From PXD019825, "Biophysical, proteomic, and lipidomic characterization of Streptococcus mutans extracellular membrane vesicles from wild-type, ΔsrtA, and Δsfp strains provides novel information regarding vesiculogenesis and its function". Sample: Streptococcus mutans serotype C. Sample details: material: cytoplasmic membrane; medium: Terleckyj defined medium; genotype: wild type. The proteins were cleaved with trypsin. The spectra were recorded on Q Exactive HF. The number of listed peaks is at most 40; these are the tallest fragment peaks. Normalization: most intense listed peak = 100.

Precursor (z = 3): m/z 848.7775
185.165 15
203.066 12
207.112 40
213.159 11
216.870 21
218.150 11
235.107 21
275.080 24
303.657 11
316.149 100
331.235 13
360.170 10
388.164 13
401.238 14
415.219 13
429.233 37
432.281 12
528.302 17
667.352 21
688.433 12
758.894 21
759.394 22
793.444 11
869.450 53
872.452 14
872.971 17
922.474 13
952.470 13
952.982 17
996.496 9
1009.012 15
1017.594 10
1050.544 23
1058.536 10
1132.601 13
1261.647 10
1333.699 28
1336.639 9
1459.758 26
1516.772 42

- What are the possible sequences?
  SDLIVLC(+57.02)GGLGPTEDDLTKQTLAK
Posterior probability: 99%
Competing matches: n/a

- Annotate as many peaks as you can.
  internal-IV-CO: 185.165
b2: 203.066
internal-IV: 213.159
y2: 218.150
internal-C(+57.02)GG: 275.080
b3: 316.149
y3: 331.235
internal-LC(+57.02)GG: 388.164
a4: 401.238
b4: 429.233
y4: 432.281
b5: 528.302
y6: 688.433
y14^2+: 758.894
y14^2+ 13C: 759.394
y17^2+: 872.452
y18^2+: 952.470
y19^2+: 1009.012
y9: 1017.594
y20^2+: 1058.536
y10: 1132.601
y11: 1261.647
y13: 1459.758
y14: 1516.772